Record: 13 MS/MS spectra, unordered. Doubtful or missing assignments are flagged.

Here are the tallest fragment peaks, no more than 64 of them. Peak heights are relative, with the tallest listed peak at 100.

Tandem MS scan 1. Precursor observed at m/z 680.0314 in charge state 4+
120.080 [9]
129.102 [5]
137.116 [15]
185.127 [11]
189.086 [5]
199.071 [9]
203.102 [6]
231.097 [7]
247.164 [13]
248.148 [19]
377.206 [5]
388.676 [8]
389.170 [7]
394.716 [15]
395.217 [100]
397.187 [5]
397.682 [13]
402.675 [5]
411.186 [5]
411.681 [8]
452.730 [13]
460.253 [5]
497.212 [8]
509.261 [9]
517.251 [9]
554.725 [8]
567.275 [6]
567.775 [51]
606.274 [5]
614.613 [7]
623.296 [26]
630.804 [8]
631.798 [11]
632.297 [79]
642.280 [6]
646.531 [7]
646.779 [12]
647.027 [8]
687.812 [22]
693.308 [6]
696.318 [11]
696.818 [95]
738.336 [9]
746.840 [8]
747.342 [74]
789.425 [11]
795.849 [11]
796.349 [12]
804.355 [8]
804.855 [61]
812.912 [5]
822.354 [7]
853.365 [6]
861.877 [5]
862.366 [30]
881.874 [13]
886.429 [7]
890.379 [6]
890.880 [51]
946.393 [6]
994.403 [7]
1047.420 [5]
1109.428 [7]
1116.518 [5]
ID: QK[Label:13C(6)15N(2)]FNDS[Phospho]EGDDTEETEDYR[Label:13C(6)15N(4)]QFR[Label:13C(6)15N(4)], probability 98%
Species: Homo sapiens
Observed mass: 2716.096 Da
Order not fixed by the main ion series: Q1-E7, Y17-R18, Q19-F20
Assignments: y1 +R[Label:13C(6)15N(4)] 185.127, y3 +QF 460.253, y5 +YR[Label:13C(6)15N(4)] 789.425, y5^2 395.217, y6^2 +D 452.730, y7^2 +E 517.251, y8^2 +T 567.775, y9^2 +E 632.297, y10^2 +E 696.818, y11^2 +T 747.342, y12^2 +D 804.855, y13^2 +D 862.366, y14^2 +G 890.880, y10-18^2 687.812, y11-18^2 738.336, y12-18^2 795.849, y12-17^2 796.349, y13-18^2 853.365, y14-18^2 881.874, y15-18^2 946.393, y17-98^2 1047.420, b2-18 247.164, b2-17 248.148, b4-17 509.261, int TE-28 203.102, int TE 231.097, imm(F) 120.080

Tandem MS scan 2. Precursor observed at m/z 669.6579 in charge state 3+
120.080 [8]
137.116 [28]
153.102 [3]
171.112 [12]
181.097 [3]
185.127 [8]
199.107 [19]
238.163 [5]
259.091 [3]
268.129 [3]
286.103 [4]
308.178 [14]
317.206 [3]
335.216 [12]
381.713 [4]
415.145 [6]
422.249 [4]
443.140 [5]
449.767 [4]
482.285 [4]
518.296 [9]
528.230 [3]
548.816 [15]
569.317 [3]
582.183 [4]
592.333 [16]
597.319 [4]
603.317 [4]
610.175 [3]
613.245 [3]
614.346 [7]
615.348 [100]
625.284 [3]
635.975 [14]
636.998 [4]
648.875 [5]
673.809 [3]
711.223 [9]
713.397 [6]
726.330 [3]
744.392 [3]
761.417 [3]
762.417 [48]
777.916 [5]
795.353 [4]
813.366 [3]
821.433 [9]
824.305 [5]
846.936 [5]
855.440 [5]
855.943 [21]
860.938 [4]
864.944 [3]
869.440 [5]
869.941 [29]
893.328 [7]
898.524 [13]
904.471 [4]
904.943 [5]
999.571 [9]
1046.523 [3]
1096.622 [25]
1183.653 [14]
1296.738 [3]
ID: TPS[Phospho]SEEISPTK[Label:13C(6)15N(2)]FPGLYR[Label:13C(6)15N(4)], probability 90%; TPSS[Phospho]EEISPTK[Label:13C(6)15N(2)]FPGLYR[Label:13C(6)15N(4)], probability 5%
Species: Homo sapiens
Observed mass: 2005.952 Da
Order not fixed by the main ion series: G14-Y16
Assignments (top candidate): y1 +R[Label:13C(6)15N(4)] 185.127, y4 +GLY 518.296, y5 +P 615.348, y5^2 308.178, y6 +F 762.417, y6^2 381.713, y7 +K[Label:13C(6)15N(2)] 898.524, y7^2 449.767, y8 +T 999.571, y9 +P 1096.622, y9^2 548.816, y10 +S 1183.653, y10^2 592.333, y11 +I 1296.738, y11^2 648.875, y12^2 +E 713.397, y13^2 +E 777.916, y14^2 +S 821.433, y16^3 +PS[Phospho] 635.975, b2 +TP 199.107, b5 +S[Phospho]SE 582.183, b6 +E 711.223, b7 +I 824.305, y15-98^2 855.943, y16-98^2 904.471, b2-18 181.097, b3-98 268.129, b6-98 613.245, b7-98 726.330, b8-98 813.366, b8-18 893.328, a2 171.112, p-98^3 636.998, int TK[Label:13C(6)15N(2)] 238.163, int EE 259.091, int PTK[Label:13C(6)15N(2)]-18 317.206, int PTK[Label:13C(6)15N(2)] 335.216, int SPTK[Label:13C(6)15N(2)] 422.249, int PTK[Label:13C(6)15N(2)]F 482.285, int PS[Phospho]SEE 610.175, imm(F) 120.080

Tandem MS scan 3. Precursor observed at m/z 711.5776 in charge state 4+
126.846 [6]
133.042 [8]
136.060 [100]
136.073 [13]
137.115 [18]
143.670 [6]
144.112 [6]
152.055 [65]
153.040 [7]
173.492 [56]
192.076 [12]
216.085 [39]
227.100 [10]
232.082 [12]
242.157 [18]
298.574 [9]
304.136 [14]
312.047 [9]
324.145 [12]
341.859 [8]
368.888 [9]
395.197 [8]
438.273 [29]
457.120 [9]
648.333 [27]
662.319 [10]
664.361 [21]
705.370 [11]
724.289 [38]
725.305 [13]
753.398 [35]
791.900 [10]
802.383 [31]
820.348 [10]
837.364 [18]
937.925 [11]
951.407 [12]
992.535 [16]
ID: no reliable match
Observed mass: 2842.281 Da

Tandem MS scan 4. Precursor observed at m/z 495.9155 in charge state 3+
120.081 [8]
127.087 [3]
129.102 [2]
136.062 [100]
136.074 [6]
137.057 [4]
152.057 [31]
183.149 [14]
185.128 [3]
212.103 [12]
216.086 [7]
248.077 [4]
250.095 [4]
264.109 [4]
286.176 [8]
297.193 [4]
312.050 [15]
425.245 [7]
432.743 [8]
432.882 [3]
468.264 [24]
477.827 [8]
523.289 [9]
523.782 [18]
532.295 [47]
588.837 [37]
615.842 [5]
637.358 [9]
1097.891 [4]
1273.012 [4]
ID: GGPLQALTR[Label:13C(6)15N(4)]ES[Phospho]TR[Label:13C(6)15N(4)], probability 75%; GGPLQALT[Phospho]R[Label:13C(6)15N(4)]ESTR[Label:13C(6)15N(4)], probability 20%
Species: Homo sapiens
Observed mass: 1484.725 Da
Assignments (top candidate): y1 +R[Label:13C(6)15N(4)] 185.128, y2 +T 286.176, b3 +GGP 212.103, b7 637.358, y7-98^2 432.743, y8-98^2 468.264, y9-98^2 532.295, y10-98^2 588.837

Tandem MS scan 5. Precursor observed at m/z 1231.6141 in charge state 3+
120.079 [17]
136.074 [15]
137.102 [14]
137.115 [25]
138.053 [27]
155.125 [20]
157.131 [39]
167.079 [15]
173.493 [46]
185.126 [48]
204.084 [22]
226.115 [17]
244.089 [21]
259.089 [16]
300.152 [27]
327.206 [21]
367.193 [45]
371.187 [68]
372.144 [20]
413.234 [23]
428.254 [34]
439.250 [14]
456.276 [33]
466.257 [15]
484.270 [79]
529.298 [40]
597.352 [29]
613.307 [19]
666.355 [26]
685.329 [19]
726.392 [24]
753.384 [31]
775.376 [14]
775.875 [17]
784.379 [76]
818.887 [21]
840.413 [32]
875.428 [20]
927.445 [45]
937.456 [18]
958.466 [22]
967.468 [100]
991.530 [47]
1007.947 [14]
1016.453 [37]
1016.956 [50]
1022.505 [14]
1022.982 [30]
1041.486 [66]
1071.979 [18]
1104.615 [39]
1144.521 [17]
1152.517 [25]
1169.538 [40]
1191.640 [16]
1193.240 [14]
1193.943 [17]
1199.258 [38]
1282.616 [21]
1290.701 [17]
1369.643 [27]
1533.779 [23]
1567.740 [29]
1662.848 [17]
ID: ALADLIEK[Label:13C(6)15N(2)]ELSVQDQPSLS[Phospho]PTSLQNSSSHTTTAK[Label:13C(6)15N(2)], probability 95%
Species: Homo sapiens
Observed mass: 3691.820 Da
Order not fixed by the main ion series: A1-L2, A3-D4, K8-E9, Q13-D14, P16-S19, P20-T21, T32-A33
Assignments: y1 +K[Label:13C(6)15N(2)] 155.125, y3 +TA 327.206, y4 +T 428.254, y5 +T 529.298, y6 +H 666.355, y7 +S 753.384, y8 +S 840.413, y9 +S 927.445, y10 +N 1041.486, y11 +Q 1169.538, y12 +L 1282.616, y13 +S 1369.643, y13^2 685.329, y15 +PT 1567.740, y15^2 784.379, y19^2 1016.453, b2 +AL 185.126, b4 +AD 371.187, b5 +L 484.270, b6 +I 597.352, b7 +E 726.392, b9 +K[Label:13C(6)15N(2)]E 991.530, b10 +L 1104.615, b11 +S 1191.640, b12 +V 1290.701, b14 +QD 1533.779, y1-18 137.115, y11-17 1152.517, y15-18^2 775.376, y15-17^2 775.875, y16-98^2 818.887, y17-98^2 875.428, y19-98^2 967.468, y19-17^2 1007.947, y20-17^2 1071.979, b5-18 466.257, a2 157.131, a5 456.276, int QP 226.115, int QD 244.089, int LAD 300.152, int QDQ 372.144, int LADL 413.234, y19^2 13C 1016.956

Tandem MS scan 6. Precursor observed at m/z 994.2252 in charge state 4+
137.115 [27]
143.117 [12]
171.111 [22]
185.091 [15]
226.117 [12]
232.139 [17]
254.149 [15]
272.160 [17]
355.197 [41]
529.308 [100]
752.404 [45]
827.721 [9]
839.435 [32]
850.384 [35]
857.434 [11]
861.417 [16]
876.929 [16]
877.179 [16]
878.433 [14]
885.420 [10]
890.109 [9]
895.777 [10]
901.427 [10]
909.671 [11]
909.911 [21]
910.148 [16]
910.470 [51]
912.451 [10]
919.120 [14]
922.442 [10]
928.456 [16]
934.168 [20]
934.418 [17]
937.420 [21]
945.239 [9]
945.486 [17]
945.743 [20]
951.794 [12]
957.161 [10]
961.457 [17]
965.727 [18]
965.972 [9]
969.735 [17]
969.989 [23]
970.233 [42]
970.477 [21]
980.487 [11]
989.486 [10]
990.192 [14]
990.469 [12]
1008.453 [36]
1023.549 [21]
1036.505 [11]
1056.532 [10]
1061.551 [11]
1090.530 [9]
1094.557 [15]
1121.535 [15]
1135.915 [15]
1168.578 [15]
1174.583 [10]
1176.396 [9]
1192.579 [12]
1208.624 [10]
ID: unidentified
Observed mass: 3972.872 Da

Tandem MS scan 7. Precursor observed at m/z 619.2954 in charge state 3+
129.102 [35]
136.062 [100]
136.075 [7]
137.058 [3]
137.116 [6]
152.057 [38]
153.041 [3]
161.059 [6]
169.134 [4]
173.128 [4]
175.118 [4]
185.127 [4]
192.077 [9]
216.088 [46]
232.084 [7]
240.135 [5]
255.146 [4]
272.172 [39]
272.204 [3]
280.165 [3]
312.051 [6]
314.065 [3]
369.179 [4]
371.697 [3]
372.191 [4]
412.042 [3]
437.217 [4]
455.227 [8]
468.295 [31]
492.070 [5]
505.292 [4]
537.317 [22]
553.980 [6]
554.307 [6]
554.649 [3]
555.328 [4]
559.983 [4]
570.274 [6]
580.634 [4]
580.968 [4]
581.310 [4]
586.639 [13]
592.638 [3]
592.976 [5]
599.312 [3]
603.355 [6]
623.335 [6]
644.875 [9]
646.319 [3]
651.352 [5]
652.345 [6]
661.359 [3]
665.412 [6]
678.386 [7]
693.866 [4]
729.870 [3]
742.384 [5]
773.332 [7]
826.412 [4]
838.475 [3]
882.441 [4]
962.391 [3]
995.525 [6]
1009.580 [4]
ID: GGEKT[Phospho]PVSGSLKS[Phospho]PVPR, probability 98%
Species: Homo sapiens
Observed mass: 1854.864 Da
Order not fixed by the main ion series: G1-K4, P6-S13, P14-V15
Assignments: y1 +R 175.118, y2 +P 272.172, y4 +PV 468.295, y12^2 652.345, b4 372.191, y2-17 255.146, y5-98 537.317, y6-98 665.412, y10-98 1009.580, y10-98^2 505.292, y12-98^2 603.355, y13-98^2 693.866, b5-98 455.227, b7-98 651.352, b10-98 882.441, b10-18 962.391, b11-98 995.525, p-98^3 586.639

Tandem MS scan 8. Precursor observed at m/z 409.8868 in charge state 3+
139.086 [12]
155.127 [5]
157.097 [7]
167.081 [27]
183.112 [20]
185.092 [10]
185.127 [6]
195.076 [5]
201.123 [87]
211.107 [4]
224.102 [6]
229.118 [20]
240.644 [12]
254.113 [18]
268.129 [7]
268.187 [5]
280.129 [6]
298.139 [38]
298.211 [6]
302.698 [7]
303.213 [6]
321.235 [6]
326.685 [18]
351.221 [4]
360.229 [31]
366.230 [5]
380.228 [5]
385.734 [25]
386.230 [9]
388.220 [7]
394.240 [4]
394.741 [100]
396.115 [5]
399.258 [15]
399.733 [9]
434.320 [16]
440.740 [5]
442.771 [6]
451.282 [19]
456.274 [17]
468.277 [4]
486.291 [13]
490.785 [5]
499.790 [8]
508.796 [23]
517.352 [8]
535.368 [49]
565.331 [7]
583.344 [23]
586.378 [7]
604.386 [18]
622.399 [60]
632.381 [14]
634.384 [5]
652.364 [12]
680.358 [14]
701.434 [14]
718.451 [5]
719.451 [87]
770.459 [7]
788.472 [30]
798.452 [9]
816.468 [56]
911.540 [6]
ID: IDIS[Phospho]PSTLR[Label:13C(6)15N(4)]K[Label:13C(6)15N(2)], probability 99%
Species: Homo sapiens
Observed mass: 1226.639 Da
Order not fixed by the main ion series: I1-D2, I3-S4
Assignments: y1 +K[Label:13C(6)15N(2)] 155.127, y2 +R[Label:13C(6)15N(4)] 321.235, y3 +L 434.320, y4 +T 535.368, y4^2 268.187, y5 +S 622.399, y6 +P 719.451, y6^2 360.229, b2 +ID 229.118, y4-18 517.352, y5-18 604.386, y5-18^2 302.698, y6-18 701.434, y6-18^2 351.221, y7-98 788.472, y7-98^2 394.741, y8-98^2 451.282, y9-98^2 508.796, b2-18 211.107, a2 201.123, int PS-28 157.097, int PS-18 167.081, int PS 185.092, int DIS[Phospho] 396.115, int STLR[Label:13C(6)15N(4)] 468.277, int PSTLR[Label:13C(6)15N(4)] 565.331

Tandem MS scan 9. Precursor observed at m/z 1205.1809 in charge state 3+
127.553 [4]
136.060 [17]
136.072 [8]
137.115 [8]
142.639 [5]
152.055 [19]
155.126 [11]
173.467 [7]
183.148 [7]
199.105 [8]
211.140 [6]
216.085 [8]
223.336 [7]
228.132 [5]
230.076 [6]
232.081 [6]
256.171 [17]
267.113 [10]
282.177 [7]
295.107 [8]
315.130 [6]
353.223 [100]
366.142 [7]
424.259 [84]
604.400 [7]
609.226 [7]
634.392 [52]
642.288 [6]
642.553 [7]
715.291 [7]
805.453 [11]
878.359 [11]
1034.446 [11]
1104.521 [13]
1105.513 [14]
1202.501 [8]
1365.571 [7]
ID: none found
Observed mass: 3612.521 Da

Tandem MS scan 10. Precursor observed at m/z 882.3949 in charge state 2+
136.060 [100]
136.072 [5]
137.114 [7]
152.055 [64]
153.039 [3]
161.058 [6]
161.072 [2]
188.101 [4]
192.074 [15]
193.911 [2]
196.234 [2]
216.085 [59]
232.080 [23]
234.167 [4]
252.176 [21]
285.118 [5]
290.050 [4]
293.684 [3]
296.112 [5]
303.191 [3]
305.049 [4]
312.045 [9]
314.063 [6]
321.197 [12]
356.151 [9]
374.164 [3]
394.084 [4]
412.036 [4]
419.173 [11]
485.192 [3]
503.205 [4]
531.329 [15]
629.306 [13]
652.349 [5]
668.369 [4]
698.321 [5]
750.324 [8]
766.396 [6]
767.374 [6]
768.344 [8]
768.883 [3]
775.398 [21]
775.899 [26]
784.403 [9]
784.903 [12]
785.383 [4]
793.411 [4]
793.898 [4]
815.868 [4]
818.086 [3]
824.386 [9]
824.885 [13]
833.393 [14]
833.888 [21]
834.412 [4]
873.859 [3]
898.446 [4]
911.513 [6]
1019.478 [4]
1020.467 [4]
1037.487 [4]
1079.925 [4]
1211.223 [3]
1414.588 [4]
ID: NTSAEK[Label:13C(6)15N(2)]ELSS[Phospho]PIS[Phospho]PK[Label:13C(6)15N(2)], probability 95%
Species: Homo sapiens
Observed mass: 1762.775 Da
Order not fixed by the main ion series: N1-A4, K6-E7, L8-S10, P11-I12, P14-K15
Assignments: y2 +PK[Label:13C(6)15N(2)] 252.176, y3 +S[Phospho] 419.173, y5 +PI 629.306, b4 374.164, b5 +E 503.205, b7 +K[Label:13C(6)15N(2)]E 768.344, y1-18 137.114, y2-18 234.167, y3-98 321.197, y5-98 531.329, y6-98 698.321, y8-98 898.446, b3-18 285.118, b4-18 356.151, b5-18 485.192, b10-98 1037.487, a2 188.101, p-98^2 833.393, p-17^2 873.859, p-98^2 13C 833.888

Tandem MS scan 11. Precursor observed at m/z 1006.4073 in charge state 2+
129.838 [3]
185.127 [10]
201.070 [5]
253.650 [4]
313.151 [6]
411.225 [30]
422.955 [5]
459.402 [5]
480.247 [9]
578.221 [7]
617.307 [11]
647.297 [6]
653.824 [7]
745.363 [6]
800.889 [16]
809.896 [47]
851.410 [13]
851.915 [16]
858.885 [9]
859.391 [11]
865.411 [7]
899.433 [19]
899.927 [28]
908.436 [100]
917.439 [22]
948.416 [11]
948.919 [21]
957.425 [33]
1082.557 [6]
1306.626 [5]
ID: NT[Phospho]PSQHSHSIQHS[Phospho]PER[Label:13C(6)15N(4)], probability 95%
Species: Homo sapiens
Observed mass: 2010.800 Da
Order not fixed by the main ion series: N1-T2, P3-H12, P14-E15
Assignments: y1 +R[Label:13C(6)15N(4)] 185.127, y3 +PE 411.225, y4 +S[Phospho] 578.221, y14^2 858.885, y4-98 480.247, y5-98 617.307, y6-98 745.363, y9-98 1082.557, y11-98 1306.626, y11-98^2 653.824, y14-98^2 809.896, b6-98 647.297, p-98^2 957.425, int PSQ 313.151, y14^2 13C 859.391

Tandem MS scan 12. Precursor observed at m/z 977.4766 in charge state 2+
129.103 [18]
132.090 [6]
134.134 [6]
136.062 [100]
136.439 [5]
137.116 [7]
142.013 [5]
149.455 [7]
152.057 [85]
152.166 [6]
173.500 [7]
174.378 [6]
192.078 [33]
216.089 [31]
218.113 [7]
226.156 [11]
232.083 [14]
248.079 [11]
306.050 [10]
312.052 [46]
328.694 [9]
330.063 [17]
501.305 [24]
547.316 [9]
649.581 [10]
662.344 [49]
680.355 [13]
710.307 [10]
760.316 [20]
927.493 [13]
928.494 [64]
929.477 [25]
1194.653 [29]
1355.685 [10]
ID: no reliable match
Observed mass: 1952.939 Da

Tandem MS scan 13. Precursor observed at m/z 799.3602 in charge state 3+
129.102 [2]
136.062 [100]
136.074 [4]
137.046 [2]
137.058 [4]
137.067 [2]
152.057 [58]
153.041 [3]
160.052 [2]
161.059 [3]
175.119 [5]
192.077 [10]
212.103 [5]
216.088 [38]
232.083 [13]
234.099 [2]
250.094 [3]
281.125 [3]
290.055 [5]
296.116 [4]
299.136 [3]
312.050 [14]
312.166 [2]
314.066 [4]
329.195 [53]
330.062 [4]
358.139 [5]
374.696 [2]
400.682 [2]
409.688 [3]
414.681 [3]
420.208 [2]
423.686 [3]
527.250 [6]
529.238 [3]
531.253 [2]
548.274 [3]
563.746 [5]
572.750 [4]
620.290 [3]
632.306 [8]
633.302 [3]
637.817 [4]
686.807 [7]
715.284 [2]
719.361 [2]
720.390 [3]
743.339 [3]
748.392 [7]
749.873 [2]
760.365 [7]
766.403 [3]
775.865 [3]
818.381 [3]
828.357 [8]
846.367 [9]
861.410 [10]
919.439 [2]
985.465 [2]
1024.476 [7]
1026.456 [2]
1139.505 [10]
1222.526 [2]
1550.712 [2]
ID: HGRS[Phospho]QSLPNSLDYTQTSDPGR, probability 90%; HGRSQS[Phospho]LPNSLDYTQTSDPGR, probability 5%
Species: Homo sapiens
Observed mass: 2395.059 Da
Order not fixed by the main ion series: H1-L7, P8-N9, S17-D18, P19-G20
Assignments (top candidate): y1 +R 175.119, y3 +PG 329.195, y5 +SD 531.253, y6 +T 632.306, y7 +Q 760.365, y8 +T 861.410, y9 +Y 1024.476, y10 +D 1139.505, y14 1550.712, y14^2 775.865, b7 846.367, b7^2 423.686, b9^2 +PN 529.238, b10^2 +S 572.750, b12^2 +LD 686.807, y3-17 312.166, y7-17 743.339, b4-98 420.208, b5-98 548.274, b6-18^2 358.139, b7-98 748.392, b7-18 828.357, b7-98^2 374.696, b7-18^2 414.681, b10-18^2 563.746, b11-18^2 620.290, b12-98^2 637.817, b13-98^2 719.361, b18-98^2 985.465, a7 818.381, int PNS-18 281.125, int PNS 299.136, int PNSLD 527.250, imm(Y) 136.074, y6 13C 633.302

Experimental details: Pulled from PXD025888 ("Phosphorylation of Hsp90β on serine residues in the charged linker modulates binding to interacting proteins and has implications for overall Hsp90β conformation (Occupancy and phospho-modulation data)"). The sample was taken from Homo sapiens. The mass spectrometer used for acquisition was Orbitrap Fusion.